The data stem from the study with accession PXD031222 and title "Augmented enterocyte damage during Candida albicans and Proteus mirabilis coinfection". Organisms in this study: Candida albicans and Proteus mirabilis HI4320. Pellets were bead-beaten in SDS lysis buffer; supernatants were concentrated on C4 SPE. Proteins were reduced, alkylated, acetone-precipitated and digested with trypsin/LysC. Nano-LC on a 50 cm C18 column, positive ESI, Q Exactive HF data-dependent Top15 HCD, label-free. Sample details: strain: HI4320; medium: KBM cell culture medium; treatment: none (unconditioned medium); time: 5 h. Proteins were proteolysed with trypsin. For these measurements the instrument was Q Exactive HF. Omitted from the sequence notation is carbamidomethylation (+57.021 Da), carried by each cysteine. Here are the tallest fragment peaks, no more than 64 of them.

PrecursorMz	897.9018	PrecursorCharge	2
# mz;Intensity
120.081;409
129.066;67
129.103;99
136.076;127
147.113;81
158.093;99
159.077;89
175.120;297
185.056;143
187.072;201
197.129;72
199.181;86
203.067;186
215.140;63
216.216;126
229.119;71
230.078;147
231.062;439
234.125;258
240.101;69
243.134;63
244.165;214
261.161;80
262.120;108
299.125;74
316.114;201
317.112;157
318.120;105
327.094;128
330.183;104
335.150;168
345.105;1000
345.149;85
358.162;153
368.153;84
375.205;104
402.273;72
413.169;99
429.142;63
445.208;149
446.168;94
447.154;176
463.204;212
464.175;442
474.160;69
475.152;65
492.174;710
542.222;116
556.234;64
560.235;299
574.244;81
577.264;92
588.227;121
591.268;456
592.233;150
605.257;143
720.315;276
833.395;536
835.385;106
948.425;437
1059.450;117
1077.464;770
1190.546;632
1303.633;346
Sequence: DDNFLIEDLEQQCR (prob. 99%)
Chemical formula: C74H115N21O29S | Matched intensity: 74% | Protein match: Metallo-beta-lactamase superfamily protein (PMI0732, B4ET44) | Location: 82-95 | Measured neutral mass: 1793.789 Da
Peak annotations: 120.081 is imm. F, 158.093 is y(1)-NH3, 175.120 is y(1), 203.067 is a(2), 215.140 is int IE-CO, 229.119 is int DL, 230.078 is int DN, 231.062 is b(2), 234.125 is int NF-CO, 243.134 is int IE, 261.161 is int FL, 262.120 is int NF, 317.112 is a(3), 318.120 is y(2)-NH3, 327.094 is b(3)-H2O, 335.150 is y(2), 345.105 is b(3), 358.162 is int IED, 375.205 is int NFL, 463.204 is y(3), 464.175 is a(4), 474.160 is b(4)-H2O, 475.152 is b(4)-NH3, 492.174 is b(4), 574.244 is y(4)-NH3, 577.264 is a(5), 588.227 is b(5)-NH3, 591.268 is y(4), 605.257 is b(5), 720.315 is y(5), 833.395 is y(6), 948.425 is y(7), 1059.450 is y(8)-H2O, 1077.464 is y(8), 1190.546 is y(9), 1303.633 is y(10)